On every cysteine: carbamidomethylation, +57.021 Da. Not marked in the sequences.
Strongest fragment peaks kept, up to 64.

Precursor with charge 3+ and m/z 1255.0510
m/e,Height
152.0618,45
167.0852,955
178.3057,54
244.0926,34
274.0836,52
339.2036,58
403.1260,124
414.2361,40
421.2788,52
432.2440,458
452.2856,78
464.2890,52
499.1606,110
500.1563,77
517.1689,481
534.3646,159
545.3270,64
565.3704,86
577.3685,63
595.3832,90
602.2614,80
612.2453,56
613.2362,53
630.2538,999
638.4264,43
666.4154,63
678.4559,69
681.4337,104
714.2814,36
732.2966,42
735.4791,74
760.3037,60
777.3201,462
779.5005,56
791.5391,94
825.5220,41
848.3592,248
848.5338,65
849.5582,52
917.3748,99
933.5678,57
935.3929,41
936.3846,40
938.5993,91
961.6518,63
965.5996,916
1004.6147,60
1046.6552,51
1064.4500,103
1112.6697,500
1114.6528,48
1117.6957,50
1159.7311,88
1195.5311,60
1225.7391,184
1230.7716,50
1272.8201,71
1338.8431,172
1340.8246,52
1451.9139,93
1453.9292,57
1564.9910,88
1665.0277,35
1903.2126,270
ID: (fo)-MNENLFASFIAPTILGLPAAVLIILFPPLLIPTSK, 0.90
Elemental formula: C182H292N38O45S
Calculated mass: 3762.1450 Da
Bond coverage: 17 of 34
Order not fixed by the main ion series: M1-N2, F9-I10, A11-L17, P18-V21, P27-L30, P32-K35
Fragment matches: internal-NE (244.09); b2 (274.08); internal-GLPA (339.20); b3 (403.13); y4-H2O (414.24); internal-PPLL (421.28); y4 (432.24); internal-PAAVL (452.29); b4-H2O (499.16); b4 (517.17); internal-PPLLI (534.36); y5 (545.33); internal-PAAVLI (565.37); internal-PTILGL (595.38); a5 (602.26); b5-H2O (612.25); b5-NH3 (613.24); b5 (630.25); b6-NH3 (760.30); b6 (777.32); b7 (848.36); b8-H2O (917.37); b8 (935.39); y9 (965.60); b9-H2O (1064.45); y10 (1112.67); b10 (1195.53); y11 (1225.74); y12 (1338.84); y13 (1451.91); y14 (1564.99); y18 (1903.21)

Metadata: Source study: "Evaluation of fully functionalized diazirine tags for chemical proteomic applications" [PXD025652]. Material from Homo sapiens was analysed. The peptides result from digestion with trypsin. MS2 spectra: HCD, acquired on Orbitrap Fusion Lumos.